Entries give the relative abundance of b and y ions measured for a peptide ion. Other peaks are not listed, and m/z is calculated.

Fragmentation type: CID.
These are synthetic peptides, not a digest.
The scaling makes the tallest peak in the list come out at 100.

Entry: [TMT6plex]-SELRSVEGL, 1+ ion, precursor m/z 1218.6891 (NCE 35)
446.245 6 b(2)
559.329 6 b(3)
660.367 8 y(6)
715.430 13 b(4)
773.452 56 y(7)
802.462 4 b(5)
901.530 8 b(6)
902.494 4 y(8)
1030.573 100 b(7)
1087.594 13 b(8)

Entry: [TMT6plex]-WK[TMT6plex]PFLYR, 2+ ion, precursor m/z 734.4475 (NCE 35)
338.182 6 y(2)
416.250 23 b(1)
451.266 6 y(3)
509.318 45 b(4) 2+
526.826 12 y(6) 2+
565.860 91 b(5) 2+
598.335 6 y(4)
647.392 100 b(6) 2+
695.388 99 y(5)
773.507 82 b(2)
870.560 1 b(3)
1017.629 16 b(4)
1052.645 44 y(6)
1130.713 30 b(5)
1293.776 62 b(6)

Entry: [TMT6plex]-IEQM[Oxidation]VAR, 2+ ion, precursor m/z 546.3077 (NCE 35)
343.254 25 b(1)
472.297 100 b(2)
620.318 25 y(5)
917.496 25 b(6)

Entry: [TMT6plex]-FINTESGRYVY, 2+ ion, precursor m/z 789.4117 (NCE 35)
281.150 1 y(2)
377.239 34 b(1)
490.323 21 b(2)
567.809 72 b(8) 2+
600.314 2 y(4)
604.366 20 b(3)
649.341 38 b(9) 2+
657.336 6 y(5)
698.875 100 b(10) 2+
705.413 13 b(4)
744.367 58 y(6)
834.456 62 b(5)
873.410 10 y(7)
921.488 13 b(6)
974.458 16 y(8)
978.509 8 b(7)
1088.501 41 y(9)
1134.610 1 b(8)
1201.585 42 y(10)

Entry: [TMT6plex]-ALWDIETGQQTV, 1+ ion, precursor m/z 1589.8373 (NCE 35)
600.371 13 b(3)
715.398 100 b(4)
762.363 1 y(7)
828.482 44 b(5)
957.524 78 b(6)
1058.572 38 b(7)
1115.593 21 b(8)
1176.553 2 y(10)
1243.652 75 b(9)
1289.637 2 y(11)
1371.711 77 b(10)
1472.758 44 b(11)

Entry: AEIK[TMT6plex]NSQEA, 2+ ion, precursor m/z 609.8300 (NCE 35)
201.087 8 b(2)
219.098 4 y(2)
347.156 4 y(3)
434.188 2 y(4)
436.756 4 b(6) 2+
500.785 56 b(7) 2+
509.790 25 y(7) 2+
548.231 21 y(5)
565.306 100 b(8) 2+
574.311 12 y(8) 2+
671.429 21 b(4)
785.472 8 b(5)
872.504 15 b(6)
905.489 6 y(6)
1000.562 21 b(7)

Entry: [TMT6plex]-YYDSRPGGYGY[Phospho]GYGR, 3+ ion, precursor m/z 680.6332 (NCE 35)
232.140 2 y(2)
376.642 3 y(6) 2+
393.234 4 b(1)
452.225 3 y(4)
457.732 17 b(5) 2+
515.195 1 y(9) 2+
534.769 3 b(7) 2+
556.297 4 b(2)
563.280 15 b(8) 2+
641.772 6 y(11) 2+
671.324 100 b(3)
673.322 12 b(10) 2+
685.288 12 y(12) 2+
695.255 2 y(5)
752.276 9 y(6)
758.356 3 b(4)
794.837 3 b(11) 2+
823.348 4 b(12) 2+
824.333 6 y(14) 2+
904.880 11 b(13) 2+
914.457 1 b(5)
915.340 6 y(7)
933.390 13 b(14) 2+
972.361 6 y(8)
1029.383 6 y(9)
1126.435 22 y(10)

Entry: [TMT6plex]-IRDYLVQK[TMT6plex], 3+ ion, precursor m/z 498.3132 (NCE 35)
188.642 1 y(1) 2+
250.181 16 b(2) 2+
252.671 6 y(2) 2+
302.205 6 y(3) 2+
307.695 100 b(3) 2+
343.254 9 b(1)
358.747 5 y(4) 2+
376.276 88 y(1)
389.226 23 b(4) 2+
440.279 4 y(5) 2+
445.768 51 b(5) 2+
504.334 74 y(2)
559.332 57 b(7) 2+
575.843 9 y(7) 2+
603.403 65 y(3)
614.382 13 b(3)
716.487 12 y(4)
777.446 4 b(4)
879.550 35 y(5)
890.530 18 b(5)
989.598 10 b(6)
994.577 4 y(6)
1117.657 4 b(7)

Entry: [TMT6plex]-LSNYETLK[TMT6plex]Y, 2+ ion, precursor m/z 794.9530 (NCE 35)
343.254 9 b(1)
430.286 8 b(2)
523.292 1 y(6) 2+
539.339 11 y(2)
544.329 9 b(3)
623.829 3 y(8) 2+
652.423 5 y(3)
704.416 100 b(8) 2+
707.393 7 b(4)
753.471 16 y(4)
836.435 13 b(5)
882.513 8 y(5)
937.483 5 b(6)
1045.577 9 y(6)
1050.567 7 b(7)
1159.620 8 y(7)
1246.652 18 y(8)

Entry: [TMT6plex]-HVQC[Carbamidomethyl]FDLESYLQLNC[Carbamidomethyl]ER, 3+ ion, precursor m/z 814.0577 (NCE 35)
304.162 3 y(2)
367.229 1 b(1)
377.697 3 b(4) 2+
451.231 6 b(5) 2+
464.192 16 y(3)
466.298 4 b(2)
508.745 13 b(6) 2+
548.266 2 y(8) 2+
565.287 9 b(7) 2+
578.235 54 y(4)
591.782 3 y(9) 2+
594.356 3 b(3)
629.808 36 b(8) 2+
656.304 26 y(10) 2+
673.324 27 b(9) 2+
691.319 34 y(5)
712.846 2 y(11) 2+
754.856 23 b(10) 2+
770.359 6 y(12) 2+
819.378 21 y(6)
843.893 2 y(13) 2+
875.427 37 b(12) 2+
901.455 3 b(5)
923.909 2 y(14) 2+
931.969 41 b(13) 2+
932.462 100 y(7)
988.991 28 b(14) 2+
1016.482 4 b(6)
1037.472 1 y(16) 2+
1069.006 21 b(15) 2+
1095.525 6 y(8)
1129.566 6 b(7)
1133.527 19 b(16) 2+
1182.557 7 y(9)
1258.609 4 b(8)
1311.600 2 y(10)
1345.641 2 b(9)
1508.704 1 b(10)

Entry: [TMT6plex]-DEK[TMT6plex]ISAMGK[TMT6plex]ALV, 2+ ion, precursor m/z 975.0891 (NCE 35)
345.197 10 b(1)
459.786 1 y(7) 2+
474.240 7 b(2)
617.349 4 b(7) 2+
645.860 1 b(8) 2+
659.465 5 y(4)
716.487 14 y(5)
738.473 23 y(10) 2+
802.994 76 y(11) 2+
824.489 48 b(9) 2+
831.498 19 b(3)
847.527 13 y(6)
860.008 66 b(10) 2+
916.550 100 b(11) 2+
918.564 11 y(7)
944.582 18 b(4)
1005.596 22 y(8)
1031.614 6 b(5)
1102.651 10 b(6)
1118.681 11 y(9)
1233.691 11 b(7)
1290.713 5 b(8)
1475.938 5 y(10)
1604.981 5 y(11)

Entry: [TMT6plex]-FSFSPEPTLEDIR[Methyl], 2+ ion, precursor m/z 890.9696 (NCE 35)
302.219 63 y(2)
377.239 12 b(1)
417.246 4 y(3)
464.271 13 b(2)
611.339 22 b(3)
659.372 1 y(5)
698.371 45 b(4)
760.420 1 y(6)
795.424 1 b(5)
857.473 30 y(7)
924.466 46 b(6)
986.515 3 y(8)
1083.568 40 y(9)
1122.567 5 b(8)
1170.600 20 y(10)
1235.651 4 b(9)
1317.668 9 y(11)
1364.694 7 b(10)
1404.701 14 y(12)
1479.720 100 b(11)
1592.805 6 b(12)

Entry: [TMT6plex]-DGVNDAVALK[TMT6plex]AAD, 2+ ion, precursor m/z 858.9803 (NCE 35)
345.197 8 b(1)
402.219 8 b(2)
501.287 28 b(3)
615.330 16 b(4)
633.377 12 y(4)
658.375 12 y(11) 2+
686.885 100 y(12) 2+
721.424 28 b(10) 2+
730.357 48 b(5)
746.461 8 y(5)
756.943 64 b(11) 2+
792.461 32 b(12) 2+
801.394 24 b(6)
817.498 16 y(6)
900.462 12 b(7)
916.567 8 y(7)
971.500 8 b(8)
987.604 36 y(8)
1084.584 8 b(9)
1102.631 4 y(9)
1216.673 4 y(10)
1372.763 12 y(12)

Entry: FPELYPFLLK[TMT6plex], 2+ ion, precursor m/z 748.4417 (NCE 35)
245.128 3 b(2)
374.171 4 b(3)
376.276 12 y(1)
423.786 1 y(5) 2+
487.255 6 b(4)
489.360 12 y(2)
505.318 2 y(6) 2+
561.860 3 y(7) 2+
602.444 5 y(3)
650.318 23 b(5)
674.908 8 y(9) 2+
846.565 100 y(5)
894.440 1 b(7)
1007.524 5 b(8)
1009.628 22 y(6)
1120.608 8 b(9)
1122.712 11 y(7)
1251.755 3 y(8)